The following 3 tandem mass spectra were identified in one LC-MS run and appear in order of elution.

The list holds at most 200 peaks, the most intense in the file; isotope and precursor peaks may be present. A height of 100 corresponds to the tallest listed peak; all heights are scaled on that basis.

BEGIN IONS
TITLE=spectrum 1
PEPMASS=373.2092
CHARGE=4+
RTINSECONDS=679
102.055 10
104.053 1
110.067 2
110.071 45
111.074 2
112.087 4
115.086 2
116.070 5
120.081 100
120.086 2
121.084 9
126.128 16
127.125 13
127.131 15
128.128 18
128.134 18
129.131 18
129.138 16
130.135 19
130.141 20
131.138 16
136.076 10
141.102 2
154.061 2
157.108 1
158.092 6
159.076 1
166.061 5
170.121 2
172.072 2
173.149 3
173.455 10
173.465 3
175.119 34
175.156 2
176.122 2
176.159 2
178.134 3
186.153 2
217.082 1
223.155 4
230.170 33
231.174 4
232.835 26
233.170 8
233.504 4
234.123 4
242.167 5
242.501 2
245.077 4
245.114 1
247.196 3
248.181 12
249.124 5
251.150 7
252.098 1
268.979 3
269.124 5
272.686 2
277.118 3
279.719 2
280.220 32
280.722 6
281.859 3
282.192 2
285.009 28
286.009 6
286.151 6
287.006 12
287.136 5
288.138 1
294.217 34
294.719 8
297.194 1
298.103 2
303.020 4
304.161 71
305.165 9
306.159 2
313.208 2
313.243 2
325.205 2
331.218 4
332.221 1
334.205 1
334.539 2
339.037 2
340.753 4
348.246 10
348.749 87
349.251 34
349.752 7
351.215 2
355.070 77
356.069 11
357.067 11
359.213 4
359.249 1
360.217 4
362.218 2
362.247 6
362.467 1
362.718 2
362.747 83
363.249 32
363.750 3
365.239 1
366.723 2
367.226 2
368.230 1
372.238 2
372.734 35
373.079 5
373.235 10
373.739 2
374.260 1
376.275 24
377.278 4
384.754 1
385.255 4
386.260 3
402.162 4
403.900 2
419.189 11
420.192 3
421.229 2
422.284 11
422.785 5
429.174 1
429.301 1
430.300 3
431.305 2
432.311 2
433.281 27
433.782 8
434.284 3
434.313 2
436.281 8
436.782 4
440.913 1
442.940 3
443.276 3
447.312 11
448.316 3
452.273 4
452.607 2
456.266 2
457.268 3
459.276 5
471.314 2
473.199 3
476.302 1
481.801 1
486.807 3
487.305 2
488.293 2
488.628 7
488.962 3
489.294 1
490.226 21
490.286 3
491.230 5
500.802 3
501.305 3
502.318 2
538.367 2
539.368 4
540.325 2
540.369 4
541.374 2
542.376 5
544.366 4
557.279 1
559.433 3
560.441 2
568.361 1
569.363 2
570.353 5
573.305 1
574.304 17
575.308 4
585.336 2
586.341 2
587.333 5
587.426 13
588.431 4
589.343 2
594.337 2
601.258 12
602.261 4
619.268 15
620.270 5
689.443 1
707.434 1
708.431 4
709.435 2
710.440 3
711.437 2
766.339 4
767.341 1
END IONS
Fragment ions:
* 120.081 = Imm-F
* 362.747 = b(2)^2
* 304.161 = y(2)
* 110.071 = Imm-H
* 294.217 = b(1)^2
* 175.119 = y(1)
* 230.170 = whole tag
* 363.249 = b(2)^2 iso1
* 490.226 = y(4)
* 130.141 = tag reporter
* 130.135 = tag reporter
* 128.134 = tag reporter
* 129.131 = tag reporter
* 128.128 = tag reporter
* 129.138 = tag reporter
* 126.128 = tag reporter
* 131.138 = tag reporter
* 619.268 = y(5)
* 127.131 = tag reporter
* 587.426 = b(1)
* 127.125 = tag reporter
* 601.258 = y(5)-H2O
* 419.189 = y(3)
* 102.055 = Imm-E
* 305.165 = y(2) iso1
* 121.084 = Imm-F iso1
* 436.281 = b(3)^2
* 294.719 = b(1)^2 iso1
* 286.151 = y(2)-H2O
* 158.092 = y(1)-NH3
* 242.167 = b(2)^3
* 249.124 = int. FE-CO
* 287.136 = y(2)-NH3
* 491.230 = y(4) iso1
* 620.270 = y(5) iso1
* 436.782 = b(3)^2 iso1
* 231.174 = whole tag iso1
* 766.339 = y(6)
* 588.431 = b(1) iso1
* 112.087 = Imm-R-NH3
* 402.162 = y(3)-NH3
* 602.261 = y(5)-H2O iso1
* 245.077 = int. DE
* 363.750 = b(2)^2 iso2
* 501.305 = b(4)^2 iso1
* 500.802 = b(4)^2
* 420.192 = y(3) iso1
* 559.433 = a(1)
* 473.199 = y(4)-NH3
* 277.118 = int. FE
* 176.122 = y(1) iso1
* 111.074 = Imm-H iso1
* 242.501 = b(2)^3 iso1
* 560.441 = a(1) iso1
* 217.082 = int. DE-CO
* 334.205 = b(4)^3
* 288.138 = y(2)-NH3 iso1
* 157.108 = y(1)-H2O
* 767.341 = y(6) iso1
Candidate peptides:
1. (+229.16)-K(+229.16)HFEADER (firm)
Calculated mass: 1488.8091 Da; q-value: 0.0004; Source protein: Cation channel sperm-associated targeting subunit tau (C2CD6, Q53TS8)

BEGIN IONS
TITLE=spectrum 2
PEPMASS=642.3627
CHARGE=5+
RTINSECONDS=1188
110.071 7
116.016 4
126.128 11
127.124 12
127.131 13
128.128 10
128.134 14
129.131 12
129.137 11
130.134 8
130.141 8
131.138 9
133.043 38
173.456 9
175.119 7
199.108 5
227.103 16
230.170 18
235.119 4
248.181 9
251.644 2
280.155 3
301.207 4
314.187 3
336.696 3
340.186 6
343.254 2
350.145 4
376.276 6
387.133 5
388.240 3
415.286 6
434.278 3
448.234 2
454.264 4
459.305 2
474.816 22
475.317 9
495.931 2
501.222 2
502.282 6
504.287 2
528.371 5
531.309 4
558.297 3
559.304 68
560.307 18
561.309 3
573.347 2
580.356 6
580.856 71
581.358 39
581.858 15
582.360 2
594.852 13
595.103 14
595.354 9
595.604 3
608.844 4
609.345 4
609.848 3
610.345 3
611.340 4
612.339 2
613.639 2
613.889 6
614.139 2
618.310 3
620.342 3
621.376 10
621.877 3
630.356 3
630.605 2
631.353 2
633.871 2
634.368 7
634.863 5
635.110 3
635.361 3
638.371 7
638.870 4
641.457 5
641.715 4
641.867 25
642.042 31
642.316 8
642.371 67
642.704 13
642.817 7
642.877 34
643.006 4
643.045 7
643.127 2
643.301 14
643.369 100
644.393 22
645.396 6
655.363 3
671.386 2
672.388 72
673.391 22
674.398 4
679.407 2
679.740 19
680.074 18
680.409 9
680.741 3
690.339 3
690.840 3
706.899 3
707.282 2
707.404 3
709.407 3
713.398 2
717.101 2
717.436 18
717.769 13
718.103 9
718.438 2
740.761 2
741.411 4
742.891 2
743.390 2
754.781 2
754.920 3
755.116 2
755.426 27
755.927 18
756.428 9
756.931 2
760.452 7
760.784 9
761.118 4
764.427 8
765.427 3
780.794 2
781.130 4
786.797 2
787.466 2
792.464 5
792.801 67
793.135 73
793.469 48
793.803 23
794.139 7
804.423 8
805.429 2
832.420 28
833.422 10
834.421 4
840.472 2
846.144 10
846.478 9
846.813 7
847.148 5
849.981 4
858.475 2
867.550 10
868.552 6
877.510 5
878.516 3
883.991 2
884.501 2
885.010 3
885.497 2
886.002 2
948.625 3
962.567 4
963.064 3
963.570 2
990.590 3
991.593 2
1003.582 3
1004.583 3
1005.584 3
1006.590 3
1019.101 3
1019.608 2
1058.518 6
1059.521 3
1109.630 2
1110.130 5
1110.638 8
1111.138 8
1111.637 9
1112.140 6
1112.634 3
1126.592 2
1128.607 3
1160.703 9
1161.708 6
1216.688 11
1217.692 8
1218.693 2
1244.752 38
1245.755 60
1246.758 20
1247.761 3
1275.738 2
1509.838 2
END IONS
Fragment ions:
* 793.135 = y(15)^3 iso1
* 672.388 = b(5)
* 580.856 = y(6)^2
* 559.304 = b(4)
* 792.801 = y(15)^3
* 793.469 = y(15)^3 iso2
* 581.358 = y(6)^2 iso1
* 133.043 = Imm-C(cam)
* 832.420 = b(6)
* 755.426 = y(9)^2
* 793.803 = y(15)^3 iso3
* 673.391 = b(5) iso1
* 644.393 = a(5)
* 474.816 = y(4)^2
* 679.740 = y(12)^3
* 717.436 = y(13)^3
* 230.170 = whole tag
* 680.074 = y(12)^3 iso1
* 560.307 = b(4) iso1
* 755.927 = y(9)^2 iso1
* 227.103 = int. PE
* 581.858 = y(6)^2 iso2
* 128.134 = tag reporter
* 127.131 = tag reporter
* 717.769 = y(13)^3 iso1
* 127.124 = tag reporter
* 129.131 = tag reporter
* 129.137 = tag reporter
* 126.128 = tag reporter
* 867.550 = int. PEILGK(+229.16)
* 846.144 = y(16)^3
* 833.422 = b(6) iso1
* 128.128 = tag reporter
* 718.103 = y(13)^3 iso2
* 131.138 = tag reporter
* 1160.703 = y(6)
* 680.409 = y(12)^3 iso2
* 846.478 = y(16)^3 iso1
* 760.784 = y(14)^3 iso1
* 475.317 = y(4)^2 iso1
* 756.428 = y(9)^2 iso2
* 130.141 = tag reporter
* 804.423 = a(6)
* 130.134 = tag reporter
* 760.452 = y(14)^3
* 110.071 = Imm-H
* 846.813 = y(16)^3 iso2
* 638.371 = y(7)^2
* 376.276 = y(1)
* 502.282 = b(3)
* 415.286 = int. GK(+229.16)
* 645.396 = a(5) iso1
* 868.552 = int. PEILGK(+229.16) iso1
* 340.186 = int. PEI
* 1161.708 = y(6) iso1
* 1058.518 = b(8)
* 199.108 = int. PE-CO
* 847.148 = y(16)^3 iso3
* 387.133 = int. C(+57.02)PE
* 528.371 = int. LGK(+229.16)
* 641.457 = int. ILGK(+229.16)
* 531.309 = a(4)
* 638.870 = y(7)^2 iso1
* 761.118 = y(14)^3 iso2
* 962.567 = y(11)^2
* 674.398 = b(5) iso2
* 301.207 = b(1)
* 834.421 = b(6) iso2
* 235.119 = int. PH
* 350.145 = int. PHD
* 849.981 = b(12)^2
* 655.363 = b(5)-NH3
* 1019.101 = y(12)^2
* 1059.521 = b(8) iso1
* 948.625 = y(4)
* 707.404 = int. K(+229.16)PHD
* 388.240 = b(2)
* 963.064 = y(11)^2 iso1
* 680.741 = y(12)^3 iso3
* 706.899 = y(8)^2
* 561.309 = b(4) iso2
* 963.570 = y(11)^2 iso2
* 1509.838 = y(9)
* 1019.608 = y(12)^2 iso1
* 756.931 = y(9)^2 iso3
* 718.438 = y(13)^3 iso3
* 805.429 = a(6) iso1
* 1275.738 = y(7)
* 582.360 = y(6)^2 iso3
Candidate peptides:
1. (+229.16)-ASNGLC(+57.02)PEILGK(+229.16)PHDPDSQK(+229.16)K(+229.16) (firm)
Calculated mass: 3206.7893 Da; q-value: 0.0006; Source protein: Protein Flattop (CFAP126, Q5VTH2)

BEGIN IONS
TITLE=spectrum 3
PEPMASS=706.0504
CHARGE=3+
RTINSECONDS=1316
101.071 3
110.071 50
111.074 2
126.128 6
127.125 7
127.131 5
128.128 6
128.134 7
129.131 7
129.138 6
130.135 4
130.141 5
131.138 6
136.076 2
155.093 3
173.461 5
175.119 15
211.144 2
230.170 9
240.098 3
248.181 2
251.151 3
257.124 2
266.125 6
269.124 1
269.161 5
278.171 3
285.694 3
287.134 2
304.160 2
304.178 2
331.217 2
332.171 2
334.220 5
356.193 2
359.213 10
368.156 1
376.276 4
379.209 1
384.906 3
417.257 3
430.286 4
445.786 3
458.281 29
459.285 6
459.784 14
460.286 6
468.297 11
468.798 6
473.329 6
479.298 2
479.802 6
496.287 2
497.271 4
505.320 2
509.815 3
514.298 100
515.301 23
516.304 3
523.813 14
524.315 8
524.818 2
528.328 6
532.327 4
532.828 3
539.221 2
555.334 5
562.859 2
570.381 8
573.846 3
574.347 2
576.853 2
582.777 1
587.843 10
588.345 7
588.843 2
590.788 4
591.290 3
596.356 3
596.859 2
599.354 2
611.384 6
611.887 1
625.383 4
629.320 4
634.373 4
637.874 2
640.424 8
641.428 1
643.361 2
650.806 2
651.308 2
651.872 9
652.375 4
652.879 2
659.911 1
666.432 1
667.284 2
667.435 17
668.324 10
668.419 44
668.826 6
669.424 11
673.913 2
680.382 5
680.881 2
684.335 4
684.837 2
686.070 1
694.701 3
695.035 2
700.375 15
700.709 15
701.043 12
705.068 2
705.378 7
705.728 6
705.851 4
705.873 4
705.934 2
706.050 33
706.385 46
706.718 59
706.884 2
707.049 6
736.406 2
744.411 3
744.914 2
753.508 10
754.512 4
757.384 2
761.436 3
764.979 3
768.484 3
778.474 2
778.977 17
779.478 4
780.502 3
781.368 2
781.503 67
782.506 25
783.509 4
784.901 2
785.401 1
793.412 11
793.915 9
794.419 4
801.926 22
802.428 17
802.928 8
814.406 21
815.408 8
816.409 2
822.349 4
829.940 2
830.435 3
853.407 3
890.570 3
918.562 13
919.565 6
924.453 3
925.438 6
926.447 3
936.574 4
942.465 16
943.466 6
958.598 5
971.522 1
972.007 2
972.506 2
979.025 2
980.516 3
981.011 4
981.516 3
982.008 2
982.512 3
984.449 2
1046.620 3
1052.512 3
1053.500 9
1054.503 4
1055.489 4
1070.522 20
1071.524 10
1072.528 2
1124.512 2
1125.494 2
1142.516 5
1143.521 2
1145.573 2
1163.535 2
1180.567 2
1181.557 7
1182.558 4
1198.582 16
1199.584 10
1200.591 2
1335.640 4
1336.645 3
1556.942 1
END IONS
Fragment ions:
* 514.298 = y(4)
* 781.503 = b(5)
* 706.718 = p^3 iso2
* 110.071 = Imm-H
* 706.385 = p^3 iso1
* 668.419 = b(4)
* 706.050 = p^3
* 458.281 = b(2)
* 782.506 = b(5) iso1
* 515.301 = y(4) iso1
* 801.926 = b(12)^2
* 814.406 = y(7)
* 1070.522 = y(9)
* 802.428 = b(12)^2 iso1
* 1198.582 = y(10)
* 942.465 = y(8)
* 175.119 = y(1)
* 700.375 = p-NH3^3
* 700.709 = p-NH3^3 iso1
* 523.813 = b(7)^2
* 459.784 = b(6)^2
* 918.562 = b(6)
* 701.043 = p-NH3^3 iso2
* 669.424 = b(4) iso1
* 793.412 = b(12)-NH3^2
* 1199.584 = y(10) iso1
* 753.508 = a(5)
* 359.213 = b(1)
* 1071.524 = y(9) iso1
* 587.843 = b(8)^2
* 668.324 = y(11)^2
* 651.872 = b(9)^2
* 793.915 = b(12)-NH3^2 iso1
* 230.170 = whole tag
* 1053.500 = y(9)-NH3
* 524.315 = b(7)^2 iso1
* 815.408 = y(7) iso1
* 802.928 = b(12)^2 iso2
* 640.424 = a(4)
* 127.125 = tag reporter
* 129.131 = tag reporter
* 1181.557 = y(10)-NH3
* 128.134 = tag reporter
* 588.345 = b(8)^2 iso1
* 459.285 = b(2) iso1
* 129.138 = tag reporter
* 460.286 = b(6)^2 iso1
* 925.438 = y(8)-NH3
* 126.128 = tag reporter
* 668.826 = y(11)^2 iso1
* 707.049 = p^3 iso3
* 131.138 = tag reporter
* 266.125 = int. HQ
* 128.128 = tag reporter
* 943.466 = y(8) iso1
* 919.565 = b(6) iso1
* 555.334 = b(3)
* 127.131 = tag reporter
* 130.141 = tag reporter
* 680.382 = b(10)^2
* 130.135 = tag reporter
* 1335.640 = y(11)
* 590.788 = y(10)-H2O^2
* 497.271 = y(4)-NH3
* 629.320 = y(5)
* 1182.558 = y(10)-NH3 iso1
* 794.419 = b(12)-NH3^2 iso2
* 430.286 = a(2)
* 652.375 = b(9)^2 iso1
* 783.509 = b(5) iso2
* 754.512 = a(5) iso1
* 1054.503 = y(9)-NH3 iso1
* 744.411 = b(11)^2
* 1336.645 = y(11) iso1
* 1046.620 = b(7)
* 890.570 = a(6)
* 251.151 = int. LH
* 1052.512 = y(9)-H2O
* 830.435 = y(14)^2 iso1
* 516.304 = y(4) iso2
* 924.453 = y(8)-H2O
* 101.071 = Imm-Q
* 591.290 = y(10)-H2O^2 iso1
* 926.447 = y(8)-NH3 iso1
* 1072.528 = y(9) iso2
* 744.914 = b(11)^2 iso1
* 643.361 = b(9)-NH3^2
* 257.124 = int. QQ
* 304.160 = y(2)
* 757.384 = y(6)
* 829.940 = y(14)^2
* 652.879 = b(9)^2 iso2
* 1180.567 = y(10)-H2O
* 588.843 = b(8)^2 iso2
* 211.144 = int. PL
* 287.134 = y(2)-NH3
* 1200.591 = y(10) iso2
* 111.074 = Imm-H iso1
* 496.287 = y(4)-H2O
* 524.818 = b(7)^2 iso2
* 331.217 = a(1)
* 680.881 = b(10)^2 iso1
* 816.409 = y(7) iso2
* 641.428 = a(4) iso1
* 379.209 = int. LHQ
* 971.522 = b(15)^2
Candidate peptides:
1. (+229.16)-EVPLLHQQQGQDPLER (firm)
Calculated mass: 2115.1276 Da; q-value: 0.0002; Source protein: Stabilizer of axonemal microtubules 4 (SAXO4, Q7Z5V6)
Likely co-fragmented peptide: (+229.16)-EEIK(+229.16)PPPPPLPPHPATPPPK(+229.16), 4+, precursor 706.67. Ions: y(1) 376.276, y(2) 473.329, y(3) 570.381, y(4) 667.435, y(5) 768.484, y(7) 936.574, b(4) 958.598, b(10) 1556.942

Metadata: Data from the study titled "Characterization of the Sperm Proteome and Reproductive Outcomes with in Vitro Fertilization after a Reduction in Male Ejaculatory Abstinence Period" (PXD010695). The specimen is from Homo sapiens. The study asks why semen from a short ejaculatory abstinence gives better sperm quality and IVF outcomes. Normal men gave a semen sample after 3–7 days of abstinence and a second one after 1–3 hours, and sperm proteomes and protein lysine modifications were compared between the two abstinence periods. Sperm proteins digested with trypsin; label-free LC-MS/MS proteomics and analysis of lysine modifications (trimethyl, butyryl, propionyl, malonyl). Conditions of this sample: material: sperm from semen; clinical group: normal. Proteins were digested with trypsin. Instrument: Orbitrap Fusion, HCD.